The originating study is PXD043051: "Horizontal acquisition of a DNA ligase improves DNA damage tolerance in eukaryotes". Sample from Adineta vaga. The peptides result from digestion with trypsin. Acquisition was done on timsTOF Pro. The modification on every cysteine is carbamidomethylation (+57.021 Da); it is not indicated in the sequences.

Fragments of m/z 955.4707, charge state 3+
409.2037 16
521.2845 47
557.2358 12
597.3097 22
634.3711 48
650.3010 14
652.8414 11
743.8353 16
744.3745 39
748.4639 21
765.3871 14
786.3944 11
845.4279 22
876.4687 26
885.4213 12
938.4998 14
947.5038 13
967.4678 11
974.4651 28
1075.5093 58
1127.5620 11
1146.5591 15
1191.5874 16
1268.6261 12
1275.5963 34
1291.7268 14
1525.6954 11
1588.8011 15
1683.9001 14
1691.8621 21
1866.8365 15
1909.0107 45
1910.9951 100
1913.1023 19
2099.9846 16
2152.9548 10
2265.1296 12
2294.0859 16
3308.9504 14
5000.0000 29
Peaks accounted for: 1075.5093 = y9, 634.3711 = b5, 521.2845 = b4, 744.3745 = y6, 1275.5963 = y11, 974.4651 = y8, 876.4687 = b7, 845.4279 = y7, 597.3097 = y5, 743.8353 = y13-H2O++, 2099.9846 = y19-NH3, 1146.5591 = y10
Ranking: {"IIYMINQGEQLGQTEATETFFAMTK": 0.90}
PTMs: none
Elemental formula: C127H198N30O41S2
Precursor mass error: +4.6 ppm
Cleavages seen: 10 of 24
Observed mass: 2863.390 Da
Residues whose order the peaks leave open: I1-M4, N6-Q7, G8-T14, F21-K25